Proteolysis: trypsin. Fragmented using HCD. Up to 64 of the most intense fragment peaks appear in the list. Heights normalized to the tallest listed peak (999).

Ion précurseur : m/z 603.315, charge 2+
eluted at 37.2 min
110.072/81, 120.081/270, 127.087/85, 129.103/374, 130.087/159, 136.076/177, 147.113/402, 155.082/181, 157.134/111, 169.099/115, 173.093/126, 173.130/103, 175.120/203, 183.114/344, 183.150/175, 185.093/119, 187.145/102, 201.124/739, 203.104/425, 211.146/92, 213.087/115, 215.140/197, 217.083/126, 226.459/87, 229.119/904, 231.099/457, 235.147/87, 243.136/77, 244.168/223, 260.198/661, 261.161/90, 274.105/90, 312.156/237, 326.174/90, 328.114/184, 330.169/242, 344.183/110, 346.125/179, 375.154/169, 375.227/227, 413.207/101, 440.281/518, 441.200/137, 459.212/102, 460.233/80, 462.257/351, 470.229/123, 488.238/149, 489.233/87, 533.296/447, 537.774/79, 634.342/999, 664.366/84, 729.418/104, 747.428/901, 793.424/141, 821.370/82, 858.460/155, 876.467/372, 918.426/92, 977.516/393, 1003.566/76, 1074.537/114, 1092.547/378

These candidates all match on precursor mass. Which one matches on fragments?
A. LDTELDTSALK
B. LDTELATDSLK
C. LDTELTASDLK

C = LDTELTASDLK.

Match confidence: 99%
Assigned peaks: 147.113 is y1, 260.198 is y2, 375.227 is y3, 462.257 is y4, 533.296 is y5, 634.342 is y6, 747.428 is y7, 876.467 is y8, 977.516 is y9, 1092.547 is y10, 229.119 is b2, 330.169 is b3, 459.212 is b4, 129.103 is y1-H2O, 130.087 is y1-NH3, 729.418 is y7-H2O, 858.460 is y8-H2O, 1074.537 is y10-H2O, 537.774 is y10-H2O 2+, 312.156 is b3-H2O, 441.200 is b4-H2O, 201.124 is a2, 155.082 is int(TA-H2O), 173.093 is int(TA), 187.145 is int(LT-CO), 203.104 is int(TE-CO), 213.087 is int(TE-H2O), 215.140 is int(LT), 217.083 is int(DT), 231.099 is int(TE), 243.136 is int(EL), 274.105 is int(ASD), 326.174 is int(TEL-H2O), 328.114 is int(DTE-H2O), 344.183 is int(TEL), 346.125 is int(DTE), 375.154 is int(TASD)